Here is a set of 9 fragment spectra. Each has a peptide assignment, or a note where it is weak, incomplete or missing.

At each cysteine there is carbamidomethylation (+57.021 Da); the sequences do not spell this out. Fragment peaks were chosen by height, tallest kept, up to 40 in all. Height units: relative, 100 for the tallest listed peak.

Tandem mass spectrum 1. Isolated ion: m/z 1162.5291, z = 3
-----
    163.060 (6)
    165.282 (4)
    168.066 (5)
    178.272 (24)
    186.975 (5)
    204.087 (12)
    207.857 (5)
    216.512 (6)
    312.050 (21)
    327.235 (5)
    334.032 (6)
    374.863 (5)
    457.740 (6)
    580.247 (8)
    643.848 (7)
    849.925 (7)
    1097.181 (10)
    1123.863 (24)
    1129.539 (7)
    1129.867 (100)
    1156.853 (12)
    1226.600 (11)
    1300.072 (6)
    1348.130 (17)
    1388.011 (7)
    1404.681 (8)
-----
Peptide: unidentified

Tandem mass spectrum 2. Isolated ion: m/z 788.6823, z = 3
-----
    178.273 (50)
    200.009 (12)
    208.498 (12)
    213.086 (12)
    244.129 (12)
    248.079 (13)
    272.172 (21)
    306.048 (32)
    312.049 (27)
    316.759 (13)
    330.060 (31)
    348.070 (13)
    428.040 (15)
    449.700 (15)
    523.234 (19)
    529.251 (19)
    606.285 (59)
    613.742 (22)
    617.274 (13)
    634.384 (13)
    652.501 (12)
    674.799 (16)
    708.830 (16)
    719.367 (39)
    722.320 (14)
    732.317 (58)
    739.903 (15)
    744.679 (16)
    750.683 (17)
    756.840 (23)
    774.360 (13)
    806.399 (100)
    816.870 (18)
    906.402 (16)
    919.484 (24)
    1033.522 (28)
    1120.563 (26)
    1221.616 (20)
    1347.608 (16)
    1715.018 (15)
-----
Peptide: not identified

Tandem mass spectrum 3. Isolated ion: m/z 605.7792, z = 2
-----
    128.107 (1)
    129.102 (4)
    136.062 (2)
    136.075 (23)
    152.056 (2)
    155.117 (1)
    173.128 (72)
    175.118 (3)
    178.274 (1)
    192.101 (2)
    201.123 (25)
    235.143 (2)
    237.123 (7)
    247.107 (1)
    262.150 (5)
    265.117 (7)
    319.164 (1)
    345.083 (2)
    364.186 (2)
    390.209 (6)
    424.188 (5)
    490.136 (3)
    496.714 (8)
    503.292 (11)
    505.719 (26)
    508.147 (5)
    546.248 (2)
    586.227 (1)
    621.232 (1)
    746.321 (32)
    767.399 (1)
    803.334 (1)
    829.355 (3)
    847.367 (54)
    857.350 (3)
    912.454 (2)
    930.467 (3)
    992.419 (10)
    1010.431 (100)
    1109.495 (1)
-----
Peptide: TVYTY[+79.9663]IQSR
Conf.: 0.99
Alternative assignments: none close
PTMs: phosphorylation on Y5
Chemical formula: C51H80N13O19P
Peak labels: {"immonium Y": 136.075, "a2": 173.128, "y1": 175.118, "b2": 201.123, "int(YT-CO)": 237.123, "int(YT-H2O)": 247.107, "y2": 262.150, "int(YT)": 265.117, "int(TY[+79.9663])": 345.083, "b3": 364.186, "y3": 390.209, "y6++": 424.188, "int(YTY[+79.9663]-H2O)": 490.136, "y7-H2O++": 496.714, "y4": 503.292, "y7++": 505.719, "int(YTY[+79.9663])": 508.147, "y8-H2O++": 546.248, "int(TY[+79.9663]IQ)": 586.227, "int(YTY[+79.9663]I)": 621.232, "y5": 746.321, "b6-H2O": 803.334, "y6-H2O": 829.355, "y6": 847.367, "y7-H2O": 992.419, "y7": 1010.431, "y8": 1109.495}

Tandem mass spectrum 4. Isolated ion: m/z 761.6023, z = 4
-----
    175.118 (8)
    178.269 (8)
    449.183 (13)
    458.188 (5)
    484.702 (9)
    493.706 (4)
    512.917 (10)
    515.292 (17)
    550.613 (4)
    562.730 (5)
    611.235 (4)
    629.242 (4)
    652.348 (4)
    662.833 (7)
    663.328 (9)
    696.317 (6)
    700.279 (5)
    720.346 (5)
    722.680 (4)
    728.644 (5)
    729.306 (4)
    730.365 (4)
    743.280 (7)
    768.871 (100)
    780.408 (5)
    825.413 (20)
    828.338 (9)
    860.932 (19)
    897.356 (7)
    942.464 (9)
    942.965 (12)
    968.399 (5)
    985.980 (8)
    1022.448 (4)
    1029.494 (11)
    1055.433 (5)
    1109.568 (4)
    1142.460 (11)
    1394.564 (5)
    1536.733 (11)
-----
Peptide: RAS[+79.9663]FSAQSASSYALPDQSSLEQHPKDR
Conf.: 0.80
Alternative assignments: RASFS[+79.9663]AQSASSYALPDQSSLEQHPKDR (confidence 0.15)
The site of the modification is ambiguous.
Peak labels (best match): {"y1": 175.118, "b8-H2O++": 449.183, "b8++": 458.188, "b9-H2O++": 484.702, "b9++": 493.706, "y13+++": 512.917, "y4": 515.292, "y14+++": 550.613, "b5-H2O": 611.235, "b5": 629.242, "y5": 652.348, "y11++": 662.833, "y11++ 13C": 663.328, "b6": 700.279, "y12++": 720.346, "b7-H3PO4": 730.365, "y13++": 768.871, "y6": 780.408, "y14++": 825.413, "b7": 828.338, "y15++": 860.932, "b8-H2O": 897.356, "y16++": 942.464, "y16++ 13C": 942.965, "b9-H2O": 968.399, "y17++": 985.980, "y18++": 1029.494, "b10-H2O": 1055.433, "y9": 1109.568, "b11-H2O": 1142.460, "b13": 1394.564, "y13": 1536.733}

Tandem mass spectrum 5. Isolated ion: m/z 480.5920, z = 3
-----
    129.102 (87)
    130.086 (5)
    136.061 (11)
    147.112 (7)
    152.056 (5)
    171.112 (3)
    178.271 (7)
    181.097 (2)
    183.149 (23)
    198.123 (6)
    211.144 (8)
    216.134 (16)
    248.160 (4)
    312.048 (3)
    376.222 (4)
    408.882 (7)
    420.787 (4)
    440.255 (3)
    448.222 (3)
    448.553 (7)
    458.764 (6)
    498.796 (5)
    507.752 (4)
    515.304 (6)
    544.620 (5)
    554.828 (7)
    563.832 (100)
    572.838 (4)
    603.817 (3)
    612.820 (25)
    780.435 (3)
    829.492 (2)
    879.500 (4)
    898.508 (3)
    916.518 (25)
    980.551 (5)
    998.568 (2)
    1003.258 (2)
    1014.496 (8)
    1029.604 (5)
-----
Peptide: SKPISSIRGS[+79.9663]VTK
Conf.: 0.65
Alternative assignments: SKPISS[+79.9663]IRGSVTK (confidence 0.25); SKPIS[+79.9663]SIRGSVTK (confidence 0.10)
The site of the modification is ambiguous.
Peak labels (best match): {"y1-H2O": 129.102, "y1-NH3": 130.086, "y1": 147.112, "int(PI-CO)": 183.149, "b2-H2O": 198.123, "int(PI)": 211.144, "b2": 216.134, "y2": 248.160, "y11+++": 408.882, "y9-H3PO4++": 458.764, "y9++": 507.752, "y10-H3PO4++": 515.304, "y11-H3PO4++": 563.832, "y11-H2O++": 603.817, "y11++": 612.820, "y8-H3PO4": 829.492, "y9-H3PO4": 916.518, "y9": 1014.496, "y10-H3PO4": 1029.604}

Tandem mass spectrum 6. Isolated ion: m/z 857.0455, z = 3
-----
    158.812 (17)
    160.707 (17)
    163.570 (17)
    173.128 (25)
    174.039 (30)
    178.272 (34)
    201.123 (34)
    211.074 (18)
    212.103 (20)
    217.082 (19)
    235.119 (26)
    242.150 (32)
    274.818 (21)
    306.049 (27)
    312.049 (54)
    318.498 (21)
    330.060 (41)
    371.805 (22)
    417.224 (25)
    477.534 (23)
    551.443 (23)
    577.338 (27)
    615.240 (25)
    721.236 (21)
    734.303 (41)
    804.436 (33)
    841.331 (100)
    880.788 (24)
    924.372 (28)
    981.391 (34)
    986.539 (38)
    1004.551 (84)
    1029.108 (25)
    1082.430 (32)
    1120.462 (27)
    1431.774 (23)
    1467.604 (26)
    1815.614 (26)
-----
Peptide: no confident match

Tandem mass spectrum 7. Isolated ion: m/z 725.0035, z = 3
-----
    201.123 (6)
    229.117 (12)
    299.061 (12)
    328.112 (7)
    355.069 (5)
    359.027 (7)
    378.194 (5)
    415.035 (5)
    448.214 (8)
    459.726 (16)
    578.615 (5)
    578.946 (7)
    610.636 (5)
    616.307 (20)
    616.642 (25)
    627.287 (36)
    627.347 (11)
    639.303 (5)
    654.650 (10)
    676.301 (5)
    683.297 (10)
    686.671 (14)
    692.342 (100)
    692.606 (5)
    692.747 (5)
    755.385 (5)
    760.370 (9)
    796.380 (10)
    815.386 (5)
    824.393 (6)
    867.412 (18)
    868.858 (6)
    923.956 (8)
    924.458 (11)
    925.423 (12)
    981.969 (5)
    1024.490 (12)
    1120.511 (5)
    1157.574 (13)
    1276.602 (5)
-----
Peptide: not identified

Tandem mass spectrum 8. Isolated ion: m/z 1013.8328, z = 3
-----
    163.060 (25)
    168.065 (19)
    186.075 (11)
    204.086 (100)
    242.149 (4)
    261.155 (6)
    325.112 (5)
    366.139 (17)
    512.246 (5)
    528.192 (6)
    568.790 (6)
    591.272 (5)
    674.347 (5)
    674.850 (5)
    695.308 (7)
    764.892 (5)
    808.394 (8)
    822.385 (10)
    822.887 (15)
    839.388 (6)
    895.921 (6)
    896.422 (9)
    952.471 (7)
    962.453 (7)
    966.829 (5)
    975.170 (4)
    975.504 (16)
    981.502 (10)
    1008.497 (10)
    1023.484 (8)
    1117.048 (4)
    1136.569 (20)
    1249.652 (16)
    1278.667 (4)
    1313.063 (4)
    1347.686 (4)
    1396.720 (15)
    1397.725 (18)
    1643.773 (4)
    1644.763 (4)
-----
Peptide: IQNSDHITNIIFPTS[+79.9663]PTKLTFSNENK
Conf.: 0.95
Alternative assignments: none close
PTMs: phosphorylation on S15
Chemical formula: C131H208N35O46P
Peak labels: {"b2": 242.149, "y2": 261.155, "b9++": 512.246, "b10++": 568.790, "y5": 591.272, "y12-H3PO4++": 674.347, "y12-H3PO4++ 13C": 674.850, "b6": 695.308, "b7": 808.394, "y14++": 822.385, "y14++ 13C": 822.887, "y7": 839.388, "y15++": 895.921, "y15++ 13C": 896.422, "y8": 952.471, "b9": 1023.484, "b10": 1136.569, "b11": 1249.652, "y11": 1278.667, "y12-H3PO4": 1347.686, "b12": 1396.720, "b12 13C": 1397.725, "y14": 1643.773, "y14 13C": 1644.763}

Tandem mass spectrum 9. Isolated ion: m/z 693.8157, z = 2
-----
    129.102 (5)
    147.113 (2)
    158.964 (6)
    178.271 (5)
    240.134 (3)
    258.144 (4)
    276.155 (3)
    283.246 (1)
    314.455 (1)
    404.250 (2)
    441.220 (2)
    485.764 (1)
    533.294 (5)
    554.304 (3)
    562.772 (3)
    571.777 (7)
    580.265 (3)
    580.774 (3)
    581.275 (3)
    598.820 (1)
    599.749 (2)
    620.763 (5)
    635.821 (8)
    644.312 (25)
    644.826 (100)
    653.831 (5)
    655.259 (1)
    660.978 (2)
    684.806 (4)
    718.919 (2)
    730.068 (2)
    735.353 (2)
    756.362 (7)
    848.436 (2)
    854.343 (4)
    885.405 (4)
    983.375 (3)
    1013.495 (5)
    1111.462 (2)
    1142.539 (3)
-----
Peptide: RSQS[+79.9663]ISDEKEK
Conf.: 0.60
Alternative assignments: RS[+79.9663]QSISDEKEK (confidence 0.40)
The site of the modification is ambiguous.
Peak labels (best match): {"y1-H2O": 129.102, "y1": 147.113, "y2-H2O": 258.144, "y2": 276.155, "y3": 404.250, "b4-H3PO4": 441.220, "y4": 533.294, "b5-H3PO4": 554.304, "b10-H3PO4++": 571.777, "b10++": 620.763, "parent-H3PO4++": 644.826, "parent-H2O++": 684.806, "y6": 735.353, "b7-H3PO4": 756.362, "y7": 848.436, "b7": 854.343, "b8-H3PO4": 885.405, "b8": 983.375, "b9-H3PO4": 1013.495, "b10-H3PO4": 1142.539}

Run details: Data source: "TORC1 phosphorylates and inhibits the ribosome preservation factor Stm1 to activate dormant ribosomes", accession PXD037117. The study's record names Saccharomyces cerevisiae and Homo sapiens. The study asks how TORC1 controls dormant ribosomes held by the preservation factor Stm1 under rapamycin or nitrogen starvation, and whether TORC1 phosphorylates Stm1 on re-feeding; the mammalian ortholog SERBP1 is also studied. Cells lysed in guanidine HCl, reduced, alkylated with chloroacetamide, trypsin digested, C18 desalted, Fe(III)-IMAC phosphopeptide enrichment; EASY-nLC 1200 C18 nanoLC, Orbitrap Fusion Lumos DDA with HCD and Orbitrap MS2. Tandem mass spectra were obtained on Orbitrap Fusion Lumos.